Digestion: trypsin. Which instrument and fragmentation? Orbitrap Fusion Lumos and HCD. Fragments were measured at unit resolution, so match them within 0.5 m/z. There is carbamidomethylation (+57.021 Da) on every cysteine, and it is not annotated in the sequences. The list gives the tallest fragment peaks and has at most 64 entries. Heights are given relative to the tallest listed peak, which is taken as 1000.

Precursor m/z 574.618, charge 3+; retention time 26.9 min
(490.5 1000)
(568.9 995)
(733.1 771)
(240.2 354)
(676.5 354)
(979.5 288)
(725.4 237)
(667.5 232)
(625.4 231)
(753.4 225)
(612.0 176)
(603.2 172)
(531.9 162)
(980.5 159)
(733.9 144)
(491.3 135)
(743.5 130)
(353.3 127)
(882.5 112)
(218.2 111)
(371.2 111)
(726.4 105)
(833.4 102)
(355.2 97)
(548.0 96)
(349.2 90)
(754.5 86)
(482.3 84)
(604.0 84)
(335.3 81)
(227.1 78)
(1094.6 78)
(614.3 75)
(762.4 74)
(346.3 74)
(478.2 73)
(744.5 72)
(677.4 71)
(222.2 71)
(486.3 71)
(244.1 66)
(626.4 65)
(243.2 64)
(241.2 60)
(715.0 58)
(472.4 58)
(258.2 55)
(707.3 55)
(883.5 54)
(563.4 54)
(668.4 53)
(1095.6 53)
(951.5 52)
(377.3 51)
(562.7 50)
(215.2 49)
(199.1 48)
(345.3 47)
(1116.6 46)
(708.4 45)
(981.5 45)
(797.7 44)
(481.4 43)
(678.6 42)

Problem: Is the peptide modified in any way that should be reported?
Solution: None to report.

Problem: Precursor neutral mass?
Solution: The value is 1720.832 Da, the product of (m/z − 1.00728) and 3.

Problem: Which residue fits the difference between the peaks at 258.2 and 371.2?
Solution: Spacing 113.0 -> leucine or isoleucine (L/I), residue mass 113.1.

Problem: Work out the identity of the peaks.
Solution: 218.2 y2+ +AK | 349.2 y3+ +M | 478.2 y4+ +E | 625.4 y5+ +F | 753.4 y6+ +K | 377.3 y6++ | 882.5 y7+ +E | 979.5 y8+ +P | 490.5 y8++ | 1094.6 y9+ +D | 548.0 y9++ | 612.0 y10++ +Q | 676.5 y11++ +E | 733.1 y12++ +L | 531.9 y13+++ +K | 258.2 b2+ +EK | 371.2 b3+ +L | 743.5 b6+ +EQD | 481.4 y8-H2O++ | 667.5 y11-H2O++ | 353.3 b3-H2O+ | 482.3 b4-H2O+ | 725.4 b6-H2O+ | 951.5 b8-H2O+ | 568.9 precursor-H2O+++ | 626.4 y5+ M+1 | 744.5 b6+ M+1 | 754.5 y6+ M+1 | 883.5 y7+ M+1 | 980.5 y8+ M+1 | 1095.6 y9+ M+1

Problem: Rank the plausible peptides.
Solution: EKLEQDPEKFEMAK
Confidence: 99%

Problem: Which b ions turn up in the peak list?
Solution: b2, b3 and b6.

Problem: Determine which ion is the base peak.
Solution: The m/z 490.5 peak is y8++, meaning the last 8 residues (PEKFEMAK), charge 2+.

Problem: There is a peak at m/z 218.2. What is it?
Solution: At m/z 218.2 the ion is y2+, which denotes the last 2 residues (AK), charge 1+.

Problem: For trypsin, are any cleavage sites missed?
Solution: Yes; the enzyme missed 2, after K2 and K9.